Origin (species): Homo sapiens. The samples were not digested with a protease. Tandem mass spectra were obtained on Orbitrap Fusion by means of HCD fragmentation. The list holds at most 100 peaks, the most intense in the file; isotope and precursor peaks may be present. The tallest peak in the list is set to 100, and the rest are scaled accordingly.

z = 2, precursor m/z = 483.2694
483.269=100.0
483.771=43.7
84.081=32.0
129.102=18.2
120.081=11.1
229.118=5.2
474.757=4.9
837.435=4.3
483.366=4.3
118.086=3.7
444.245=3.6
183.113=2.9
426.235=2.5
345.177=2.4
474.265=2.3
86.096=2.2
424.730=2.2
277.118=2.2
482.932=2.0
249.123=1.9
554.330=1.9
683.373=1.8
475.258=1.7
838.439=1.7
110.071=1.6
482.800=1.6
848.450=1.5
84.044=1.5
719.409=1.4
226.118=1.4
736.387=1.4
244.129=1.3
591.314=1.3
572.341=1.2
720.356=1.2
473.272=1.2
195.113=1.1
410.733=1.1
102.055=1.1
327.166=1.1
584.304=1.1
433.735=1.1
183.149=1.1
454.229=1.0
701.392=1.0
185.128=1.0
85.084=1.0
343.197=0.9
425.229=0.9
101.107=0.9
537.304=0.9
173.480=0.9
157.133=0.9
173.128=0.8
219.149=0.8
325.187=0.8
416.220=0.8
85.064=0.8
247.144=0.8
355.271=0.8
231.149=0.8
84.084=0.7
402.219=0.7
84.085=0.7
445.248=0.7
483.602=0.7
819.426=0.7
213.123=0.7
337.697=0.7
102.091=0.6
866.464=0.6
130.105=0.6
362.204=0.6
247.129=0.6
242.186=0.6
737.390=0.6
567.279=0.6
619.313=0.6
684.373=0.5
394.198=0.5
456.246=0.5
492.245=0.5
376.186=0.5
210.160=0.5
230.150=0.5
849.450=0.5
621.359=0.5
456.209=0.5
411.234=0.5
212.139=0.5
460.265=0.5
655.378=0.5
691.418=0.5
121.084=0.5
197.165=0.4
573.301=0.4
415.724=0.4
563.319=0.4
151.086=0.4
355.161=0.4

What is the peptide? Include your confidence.
KTDKVFEV (prob. 0.99)

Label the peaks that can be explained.
483.269 → precursor^2+
483.771 → precursor^2+ 13C
84.081 → immonium K-NH3
120.081 → immonium F
229.118 → y2-H2O
474.757 → precursor-NH3^2+
837.435 → y7
118.086 → y1
444.245 → TDKV internal
345.177 → b3
474.265 → precursor-H2O^2+
424.730 → b7^2+
554.330 → b5-H2O
475.258 → y4-H2O
838.439 → y7 13C
848.450 → b7
84.044 → immonium E-H2O
719.409 → b6
736.387 → y6
572.341 → b5
473.272 → b4
102.055 → immonium E
327.166 → b3-H2O
701.392 → b6-H2O
343.197 → DKV internal
425.229 → b7^2+ 13C
101.107 → a1
416.220 → b7-NH3^2+
445.248 → TDKV internal 13C
819.426 → y7-H2O
213.123 → b2-NH3
247.129 → y2
737.390 → y6 13C
394.198 → y3
456.246 → b4-NH3
376.186 → y3-H2O
230.150 → b2
849.450 → b7 13C
621.359 → y5
212.139 → b2-H2O
691.418 → a6
121.084 → immonium F 13C
415.724 → b7-H2O^2+

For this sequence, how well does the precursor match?
The deviation from the calculated m/z of 483.2687 is +1.3 ppm.

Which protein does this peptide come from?
Protein-L-isoaspartate(D-aspartate) O-methyltransferase (PCMT1, P22061), residues 24 to 31.

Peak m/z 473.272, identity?
The peak at m/z 473.272 is assigned to b4, which represents the first 4 residues (KTDK), charge 1+.